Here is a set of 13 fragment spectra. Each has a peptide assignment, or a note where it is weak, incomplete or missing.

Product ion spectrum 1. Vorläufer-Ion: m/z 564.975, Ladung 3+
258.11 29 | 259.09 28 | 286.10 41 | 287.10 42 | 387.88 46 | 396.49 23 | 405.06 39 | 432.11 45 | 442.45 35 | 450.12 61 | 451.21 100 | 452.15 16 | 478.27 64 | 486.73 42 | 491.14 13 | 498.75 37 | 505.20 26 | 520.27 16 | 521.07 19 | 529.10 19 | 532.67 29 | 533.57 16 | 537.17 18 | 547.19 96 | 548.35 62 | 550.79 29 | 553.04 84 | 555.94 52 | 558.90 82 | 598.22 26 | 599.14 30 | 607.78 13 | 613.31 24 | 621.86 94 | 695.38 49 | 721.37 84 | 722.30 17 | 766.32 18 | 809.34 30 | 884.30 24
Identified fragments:
ion	m/z
b4-H2O++	387.88
y1+ or y5++	451.21
y6++	486.73
b6++	505.20
y2+	598.22
b8++	621.86
b3+	721.37
b3+ isotope	722.30
Top candidate: [+304.2071]-LC[+71.0371]EAESSFK[+304.2071] (possible)

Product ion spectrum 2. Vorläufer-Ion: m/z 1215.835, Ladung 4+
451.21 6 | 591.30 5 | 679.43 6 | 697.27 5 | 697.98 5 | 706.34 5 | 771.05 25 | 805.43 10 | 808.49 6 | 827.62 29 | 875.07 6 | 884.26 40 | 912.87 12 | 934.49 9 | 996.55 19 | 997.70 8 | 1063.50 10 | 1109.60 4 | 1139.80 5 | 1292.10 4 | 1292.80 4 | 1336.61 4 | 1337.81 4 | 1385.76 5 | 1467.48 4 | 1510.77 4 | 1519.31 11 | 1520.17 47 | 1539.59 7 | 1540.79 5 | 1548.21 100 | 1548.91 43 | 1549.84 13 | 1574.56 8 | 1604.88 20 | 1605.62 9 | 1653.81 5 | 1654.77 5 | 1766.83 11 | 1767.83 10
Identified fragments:
ion	m/z
y1+	451.21
b3+	591.30
y3+	679.43
b4+	706.34
b12++	771.05
b5+	805.43
y4+	808.49
b13++	827.62
b14++	884.26
b6+	934.49
y6+	996.55
y6+ isotope	997.70
b7+	1063.50
y7+	1109.60
y21++	1292.10
b10+	1336.61
y25++	1519.31
y26++	1548.21
b13+	1653.81
b13+ isotope	1654.77
b14+	1766.83
b14+ isotope	1767.83
Top candidate: [+304.2071]-NTADVEESADGM[+15.9949]ILGPEDLSYQLYDVSGESSSAISTEDLK[+304.2071] (probable)

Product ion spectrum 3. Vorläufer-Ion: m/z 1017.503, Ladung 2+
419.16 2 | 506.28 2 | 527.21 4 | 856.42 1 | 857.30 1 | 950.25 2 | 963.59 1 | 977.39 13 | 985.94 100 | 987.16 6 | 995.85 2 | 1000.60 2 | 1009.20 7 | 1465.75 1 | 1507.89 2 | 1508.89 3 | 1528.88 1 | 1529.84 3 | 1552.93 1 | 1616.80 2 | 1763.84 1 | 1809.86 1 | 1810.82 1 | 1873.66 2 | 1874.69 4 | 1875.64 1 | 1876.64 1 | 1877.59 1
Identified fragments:
ion	m/z
b1+	419.16
b2+	506.28
y5+	527.21
a6+	950.25
Top candidate: [+304.2071]-NSPNNM[+15.9949]SLSNQPGTPR (probable)

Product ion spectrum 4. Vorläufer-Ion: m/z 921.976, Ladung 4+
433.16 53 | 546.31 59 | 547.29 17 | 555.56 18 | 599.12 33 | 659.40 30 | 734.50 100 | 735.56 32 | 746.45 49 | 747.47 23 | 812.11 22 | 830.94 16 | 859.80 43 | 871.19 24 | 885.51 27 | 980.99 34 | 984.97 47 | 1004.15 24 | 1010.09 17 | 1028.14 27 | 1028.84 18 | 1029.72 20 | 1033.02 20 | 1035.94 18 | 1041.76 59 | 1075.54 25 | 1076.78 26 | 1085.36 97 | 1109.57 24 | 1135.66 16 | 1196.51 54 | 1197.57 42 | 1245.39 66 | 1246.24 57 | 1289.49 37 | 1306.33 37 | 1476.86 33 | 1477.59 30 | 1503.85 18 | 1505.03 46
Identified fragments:
ion	m/z
y3+	433.16
y4+	546.31
y4+ isotope	547.29
b7++	555.56
y5+	659.40
b4+	734.50
b4+ isotope	735.56
y6+	746.45
y6+ isotope	747.47
b16++	1028.14
y18++	1033.02
y9+	1075.54
b7+	1109.57
y21++ or b8+	1196.51
y22++	1245.39
b25-H2O++	1505.03
Top candidate: [+304.2071]-VQTTPDYSPQEAFTNAITDLISELSLLEER (probable)

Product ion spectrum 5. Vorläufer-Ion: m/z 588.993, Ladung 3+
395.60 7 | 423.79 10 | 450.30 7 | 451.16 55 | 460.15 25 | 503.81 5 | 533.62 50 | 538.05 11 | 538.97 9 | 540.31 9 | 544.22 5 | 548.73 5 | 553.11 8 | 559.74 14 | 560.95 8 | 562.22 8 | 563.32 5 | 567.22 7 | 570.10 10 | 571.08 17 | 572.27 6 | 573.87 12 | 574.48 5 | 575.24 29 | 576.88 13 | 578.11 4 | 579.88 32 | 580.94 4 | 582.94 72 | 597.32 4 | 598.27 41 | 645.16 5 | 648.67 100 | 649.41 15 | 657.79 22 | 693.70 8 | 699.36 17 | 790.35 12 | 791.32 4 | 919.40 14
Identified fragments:
ion	m/z
b5++	395.60
y4++	423.79
y1+	451.16
b6++	460.15
b7++	533.62
y6++	538.05
b8-H2O++	575.24
precursor-H2O+++	582.94
y2+	598.27
b9-H2O++	648.67
y3+	699.36
b5+	790.35
b5+ isotope	791.32
b6+	919.40
Top candidate: [+304.2071]-EGEAVEFTFK[+304.2071] (confident)

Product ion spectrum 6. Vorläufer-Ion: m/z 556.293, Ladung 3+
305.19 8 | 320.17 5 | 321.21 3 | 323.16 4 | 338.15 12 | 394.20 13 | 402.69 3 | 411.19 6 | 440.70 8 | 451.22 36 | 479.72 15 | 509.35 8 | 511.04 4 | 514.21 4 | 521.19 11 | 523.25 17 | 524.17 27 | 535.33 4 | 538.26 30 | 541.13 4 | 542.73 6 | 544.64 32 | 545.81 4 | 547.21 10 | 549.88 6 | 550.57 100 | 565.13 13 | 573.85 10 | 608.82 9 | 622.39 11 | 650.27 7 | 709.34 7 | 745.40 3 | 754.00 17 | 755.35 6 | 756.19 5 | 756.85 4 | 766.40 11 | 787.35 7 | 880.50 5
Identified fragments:
ion	m/z
b4++	394.20
y6++	440.70
y1+	451.22
b6++	479.72
y7++	509.35
b7-H2O++	514.21
b2+	521.19
b7++	523.25
b8-H2O++	542.73
y2-H2O+	547.21
precursor-H2O+++	550.57
y8++	573.85
b9++	608.82
y3+	622.39
b3+	650.27
y4+	709.34
y5+	766.40
b4+	787.35
y6+	880.50
Top candidate: [+304.2071]-SEEHNGSGNK[+304.2071] (confident)

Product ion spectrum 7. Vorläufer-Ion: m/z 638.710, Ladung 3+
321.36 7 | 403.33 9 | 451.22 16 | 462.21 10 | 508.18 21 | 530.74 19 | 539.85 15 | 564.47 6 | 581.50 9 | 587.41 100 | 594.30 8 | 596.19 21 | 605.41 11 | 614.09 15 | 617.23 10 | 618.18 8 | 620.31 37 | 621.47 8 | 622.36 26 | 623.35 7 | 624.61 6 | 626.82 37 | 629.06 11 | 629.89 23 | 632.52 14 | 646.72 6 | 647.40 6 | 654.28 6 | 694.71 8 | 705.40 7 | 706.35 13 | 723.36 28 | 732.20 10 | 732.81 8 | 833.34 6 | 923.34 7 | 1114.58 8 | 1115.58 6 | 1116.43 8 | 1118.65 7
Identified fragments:
ion	m/z
y1+	451.22
y2+	508.18
b9-H2O++	530.74
b9++	539.85
b10-H2O++	587.41
b10++	596.19
y3-NH3+	605.41
y3+	622.36
y3+ isotope	623.35
b11++	646.72
b4+	647.40
y4-H2O+	705.40
y4-NH3+ or a5+	706.35
y4+	723.36
b13++	732.20
b6+	833.34
Top candidate: [+304.2071]-LGTASVSGTITNGK[+304.2071] (probable)

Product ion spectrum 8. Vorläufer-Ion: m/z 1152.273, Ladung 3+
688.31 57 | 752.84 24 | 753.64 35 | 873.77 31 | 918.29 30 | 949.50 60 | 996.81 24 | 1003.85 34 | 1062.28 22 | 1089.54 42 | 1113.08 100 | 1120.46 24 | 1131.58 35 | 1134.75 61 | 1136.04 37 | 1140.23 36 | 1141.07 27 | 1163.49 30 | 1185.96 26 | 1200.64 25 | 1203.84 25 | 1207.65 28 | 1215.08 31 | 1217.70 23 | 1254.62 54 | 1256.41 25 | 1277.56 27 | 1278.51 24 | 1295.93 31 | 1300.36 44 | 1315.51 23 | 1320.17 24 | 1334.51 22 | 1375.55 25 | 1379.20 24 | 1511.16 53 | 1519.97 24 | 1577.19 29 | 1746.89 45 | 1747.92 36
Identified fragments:
ion	m/z
y6+	688.31
b11++	752.84
y8+	918.29
b6+	949.50
b15++	1003.85
y20++ or b17++	1089.54
b18++	1140.23
b8+	1163.49
y12+	1277.56
y12+ isotope	1278.51
b22++	1320.17
y13+	1334.51
b26++	1519.97
b13+	1746.89
b13+ isotope	1747.92
Top candidate: [+304.2071]-M[+15.9949]VLDAVTLNNLEIFLNGTNGSTEGTLLER (probable)

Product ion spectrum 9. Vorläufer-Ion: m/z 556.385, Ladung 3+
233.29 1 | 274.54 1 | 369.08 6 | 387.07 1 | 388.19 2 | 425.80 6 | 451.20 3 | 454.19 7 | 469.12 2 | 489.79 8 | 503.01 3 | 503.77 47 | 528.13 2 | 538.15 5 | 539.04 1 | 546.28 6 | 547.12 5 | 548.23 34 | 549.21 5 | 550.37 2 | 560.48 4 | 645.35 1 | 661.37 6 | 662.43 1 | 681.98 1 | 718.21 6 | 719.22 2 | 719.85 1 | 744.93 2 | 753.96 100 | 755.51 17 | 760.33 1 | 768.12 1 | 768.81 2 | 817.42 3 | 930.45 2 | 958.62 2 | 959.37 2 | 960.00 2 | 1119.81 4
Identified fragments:
ion	m/z
b1++	369.08
b2++	425.80
y1+	451.20
b3++	454.19
b4++	503.77
y2+	548.23
y2+ isotope	549.21
b5++	560.48
y3+	661.37
y3+ isotope	662.43
y5+	817.42
b5+	1119.81
Top candidate: [+304.2071]-K[+304.2071]LGVIPK[+304.2071] (confident)

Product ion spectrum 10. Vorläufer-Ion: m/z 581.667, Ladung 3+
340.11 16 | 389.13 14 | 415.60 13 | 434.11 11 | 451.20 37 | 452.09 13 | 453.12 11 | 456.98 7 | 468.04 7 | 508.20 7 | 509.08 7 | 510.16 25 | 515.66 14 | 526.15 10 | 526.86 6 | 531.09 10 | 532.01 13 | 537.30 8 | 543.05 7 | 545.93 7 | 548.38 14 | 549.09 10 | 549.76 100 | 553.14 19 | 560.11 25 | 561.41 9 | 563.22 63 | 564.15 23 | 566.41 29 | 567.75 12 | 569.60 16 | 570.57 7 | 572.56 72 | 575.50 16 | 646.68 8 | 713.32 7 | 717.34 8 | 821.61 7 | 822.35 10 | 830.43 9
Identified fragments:
ion	m/z
b5++	415.60
b1+	434.11
y1+	451.20
y1+ isotope	452.09
b7++	515.66
y2+	566.41
y3+	713.32
b4+	717.34
b5+	830.43
Top candidate: [+304.2071]-EVALLAEM[+15.9949]DK[+304.2071] (confident)

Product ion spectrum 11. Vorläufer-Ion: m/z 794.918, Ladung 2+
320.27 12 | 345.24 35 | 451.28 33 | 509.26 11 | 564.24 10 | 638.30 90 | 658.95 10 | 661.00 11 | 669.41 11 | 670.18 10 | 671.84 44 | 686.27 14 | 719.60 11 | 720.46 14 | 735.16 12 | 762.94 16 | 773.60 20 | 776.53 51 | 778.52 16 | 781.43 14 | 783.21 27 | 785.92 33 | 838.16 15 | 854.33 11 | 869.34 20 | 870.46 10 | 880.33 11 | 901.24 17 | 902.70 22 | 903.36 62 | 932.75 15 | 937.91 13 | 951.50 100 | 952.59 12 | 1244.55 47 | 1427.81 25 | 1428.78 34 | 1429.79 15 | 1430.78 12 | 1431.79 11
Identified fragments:
ion	m/z
y3+	345.24
b2+	509.26
b3+	638.30
y6+	686.27
precursor-H2O++	785.92
y8+	854.33
b6+	903.36
y9+	951.50
y9+ isotope	952.59
b9+	1244.55
Top candidate: [+304.2071]-GFEPPAPEDLGR (probable)

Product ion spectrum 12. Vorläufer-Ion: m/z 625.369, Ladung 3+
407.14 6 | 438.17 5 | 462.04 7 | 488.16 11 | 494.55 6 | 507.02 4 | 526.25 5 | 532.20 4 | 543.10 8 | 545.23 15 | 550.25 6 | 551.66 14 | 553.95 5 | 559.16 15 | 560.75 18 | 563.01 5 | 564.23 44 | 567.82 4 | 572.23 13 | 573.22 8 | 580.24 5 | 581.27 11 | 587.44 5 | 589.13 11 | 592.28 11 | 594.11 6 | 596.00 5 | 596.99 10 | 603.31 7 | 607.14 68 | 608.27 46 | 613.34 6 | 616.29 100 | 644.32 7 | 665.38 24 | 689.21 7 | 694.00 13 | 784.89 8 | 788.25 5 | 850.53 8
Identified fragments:
ion	m/z
y4+	488.16
y5+	545.23
b8++	559.16
b9-H2O++	607.14
b9++ or b3-H2O+	616.29
y6+	644.32
b10++	665.38
b11++	694.00
b13-H2O++	784.89
b14++	850.53
Top candidate: [+304.2071]-EEAAAVLELVGSILR (probable)

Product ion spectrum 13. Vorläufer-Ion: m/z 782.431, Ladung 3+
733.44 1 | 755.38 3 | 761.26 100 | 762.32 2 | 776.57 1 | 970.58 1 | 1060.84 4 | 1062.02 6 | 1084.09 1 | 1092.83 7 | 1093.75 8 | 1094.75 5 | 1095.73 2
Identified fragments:
ion	m/z
y4+	733.44
y7+	1093.75
y7+ isotope	1094.75
Top candidate: [+304.2071]-TGEEIFGTIGM[+15.9949]RPNAK[+304.2071] (possible)

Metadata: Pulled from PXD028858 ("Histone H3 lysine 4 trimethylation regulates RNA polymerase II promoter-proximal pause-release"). Organism of origin: Mus musculus. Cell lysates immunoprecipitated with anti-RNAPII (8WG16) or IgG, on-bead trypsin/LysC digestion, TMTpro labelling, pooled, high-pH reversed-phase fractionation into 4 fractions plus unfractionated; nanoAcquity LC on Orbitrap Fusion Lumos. Sample details: strain: E14 embryonic stem cells, DPY30-mAID; material: cells; extract: immunoprecipitate; mixed conditions: vehicle (DMSO) 0 h and auxin 8 h; anti-RNA polymerase II and IgG control pull-downs. enzyme=trypsin. Which instrument and fragmentation? Orbitrap Fusion Lumos and CID. Low-resolution MS/MS; allow 0.5 m/z on fragment masses.